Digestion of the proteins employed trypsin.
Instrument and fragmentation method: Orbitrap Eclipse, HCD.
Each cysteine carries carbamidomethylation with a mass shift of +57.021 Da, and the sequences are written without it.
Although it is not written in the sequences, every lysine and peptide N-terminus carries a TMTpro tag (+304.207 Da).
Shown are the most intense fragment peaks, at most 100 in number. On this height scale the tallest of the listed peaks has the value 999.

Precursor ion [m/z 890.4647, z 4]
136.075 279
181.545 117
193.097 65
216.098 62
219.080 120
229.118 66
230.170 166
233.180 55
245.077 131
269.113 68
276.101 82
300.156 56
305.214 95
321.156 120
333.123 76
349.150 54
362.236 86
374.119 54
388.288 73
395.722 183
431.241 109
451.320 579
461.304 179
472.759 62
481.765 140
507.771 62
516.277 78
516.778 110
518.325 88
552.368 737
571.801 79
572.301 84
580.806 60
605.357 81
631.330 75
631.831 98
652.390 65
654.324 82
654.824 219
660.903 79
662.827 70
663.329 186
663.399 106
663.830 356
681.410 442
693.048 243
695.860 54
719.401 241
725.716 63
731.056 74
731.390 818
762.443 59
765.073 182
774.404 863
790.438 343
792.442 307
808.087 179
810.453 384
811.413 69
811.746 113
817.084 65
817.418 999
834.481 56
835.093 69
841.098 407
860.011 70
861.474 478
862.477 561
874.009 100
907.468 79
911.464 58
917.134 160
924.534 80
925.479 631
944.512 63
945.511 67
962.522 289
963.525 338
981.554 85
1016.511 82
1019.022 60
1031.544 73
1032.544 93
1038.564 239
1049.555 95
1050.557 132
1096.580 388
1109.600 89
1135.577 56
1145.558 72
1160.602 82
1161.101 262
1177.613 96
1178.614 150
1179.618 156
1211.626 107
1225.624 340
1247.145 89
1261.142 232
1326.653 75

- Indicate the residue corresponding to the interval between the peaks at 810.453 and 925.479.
  The step is 115.026; aspartate (D) has residue mass 115.027 and matches it.

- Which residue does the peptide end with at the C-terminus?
  The residue is lysine (K).

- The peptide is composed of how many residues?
  It contains 24 residues.

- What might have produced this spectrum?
  1. KANGNARPETVTNDDEEALDEETK (confidence 0.99)

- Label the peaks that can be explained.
  216.098	internal-TN
229.118	internal-LD
245.077	internal-DE
300.156	internal-ALD
305.214	cleaved tag
374.119	internal-DEE
451.320	y1
552.368	y2
652.390	b7-NH3 2+
660.903	b7 2+
663.399	y3-H2O
681.410	y3
693.048	b14 3+
731.390	b15 3+
774.404	b16 3+
792.442	y4-H2O
810.453	y4
817.418	b17 3+
841.098	b18 3+
874.009	b11 2+
907.468	y5-H2O
917.134	b20 3+
924.534	b12 2+
925.479	y5
981.554	b13 2+
1038.564	y6
1096.580	b15 2+
1109.600	y7
1161.101	b16 2+
1225.624	b17 2+
1261.142	b18 2+
Probable co-eluting peptide: GVGSNAATSQM(+15.99)AGGYS, 2+, precursor 889.42. Ions: y2 269.113, b2 461.304, b3 518.325, b4 605.357, b5 719.401, b6 790.438, b7 861.474, b8 962.522, b9 1049.555, b10 1177.613